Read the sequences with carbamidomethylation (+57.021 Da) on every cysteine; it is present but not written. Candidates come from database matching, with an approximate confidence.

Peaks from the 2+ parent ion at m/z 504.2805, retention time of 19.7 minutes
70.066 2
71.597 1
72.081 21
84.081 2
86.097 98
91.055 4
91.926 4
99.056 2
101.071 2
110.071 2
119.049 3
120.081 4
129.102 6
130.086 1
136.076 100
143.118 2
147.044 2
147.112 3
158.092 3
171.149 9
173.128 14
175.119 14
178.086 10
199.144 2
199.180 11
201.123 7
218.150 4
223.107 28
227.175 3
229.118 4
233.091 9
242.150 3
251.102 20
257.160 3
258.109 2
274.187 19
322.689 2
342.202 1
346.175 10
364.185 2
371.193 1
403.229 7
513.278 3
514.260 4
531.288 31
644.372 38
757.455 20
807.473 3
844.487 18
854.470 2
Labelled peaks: 136.076 = imm. Y, 86.097 = imm. L/I, 644.372 = y5+, 531.288 = y4+, 223.107 = a2+, 72.081 = imm. V, 251.102 = b2+, 757.455 = y6+, 274.187 = y2+, 844.487 = y7+, 175.119 = y1+, 173.128 = int(SI-CO), 199.180 = int(II-CO), 346.175 = b3-H2O+, 233.091 = b2-H2O+, 201.123 = int(SI), 403.229 = y3+, 229.118 = int(EV), 514.260 = y4-NH3+, 242.150 = int(IQ), 227.175 = int(II), 513.278 = y4-H2O+, 257.160 = y2-NH3+, 158.092 = y1-NH3+, 101.071 = imm. Q, 364.185 = b3+, 322.689 = y5++, 258.109 = int(QE), 371.193 = int(IQE)
Candidate: YSIIQEVR
Assignment confidence: 0.99
Monoisotopic mass: 1006.5447 Da
Precursor error: +1.7 ppm
Explained intensity: 88%
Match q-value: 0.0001
Species: Acetivibrio thermocellus
Precursor neutral mass: 1006.546 Da

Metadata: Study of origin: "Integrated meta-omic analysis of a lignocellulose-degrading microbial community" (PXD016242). Sample conditions: organism: SEM1b microbial consortium (Ruminiclostridium thermocellum, Coprothermobacter proteolyticus, Methanothermobacter thermautotrophicus and others); material: cells from culture; medium: spruce cellulose medium; time: 13 h. The proteins had been digested by trypsin. Precursors were fragmented using HCD; instrument: Q Exactive.